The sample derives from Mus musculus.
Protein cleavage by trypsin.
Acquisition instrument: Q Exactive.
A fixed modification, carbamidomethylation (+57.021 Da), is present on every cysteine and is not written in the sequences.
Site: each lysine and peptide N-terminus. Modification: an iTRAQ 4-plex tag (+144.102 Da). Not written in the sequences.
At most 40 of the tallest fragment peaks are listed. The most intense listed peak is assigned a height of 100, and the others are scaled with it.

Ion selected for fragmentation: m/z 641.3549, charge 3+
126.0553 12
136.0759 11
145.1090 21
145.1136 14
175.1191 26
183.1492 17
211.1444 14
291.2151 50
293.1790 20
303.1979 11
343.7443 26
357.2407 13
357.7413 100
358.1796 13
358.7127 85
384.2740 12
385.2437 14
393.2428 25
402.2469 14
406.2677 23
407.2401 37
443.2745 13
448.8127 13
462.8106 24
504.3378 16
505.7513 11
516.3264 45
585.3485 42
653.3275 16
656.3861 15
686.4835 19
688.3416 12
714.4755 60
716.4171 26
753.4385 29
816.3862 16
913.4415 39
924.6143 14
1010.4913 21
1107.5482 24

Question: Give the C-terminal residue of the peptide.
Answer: The residue is lysine (K).

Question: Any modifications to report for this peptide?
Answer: Yes, specifically oxidation on M7 and phosphorylation on S10.

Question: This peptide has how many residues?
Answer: 13 residues long.

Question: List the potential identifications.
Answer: {"SKPIPIM[Oxidation]PAS[Phospho]PQK": "99%"}

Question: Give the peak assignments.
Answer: 145.1090 = intact tag | 183.1492 = internal PI-CO | 211.1444 = internal PI | 291.2151 = y(1) | 293.1790 = y(4)-H3PO4++ | 357.7413 = b(4)++ | 358.1796 = internal PIM[Oxidation] | 402.2469 = y(2)-NH3 | 406.2677 = b(5)++ | 462.8106 = b(6)++ | 504.3378 = b(2) | 516.3264 = y(3) | 585.3485 = y(4)-H3PO4 | 656.3861 = y(5)-H3PO4 | 686.4835 = a(4) | 714.4755 = b(4) | 753.4385 = y(6)-H3PO4 | 924.6143 = b(6)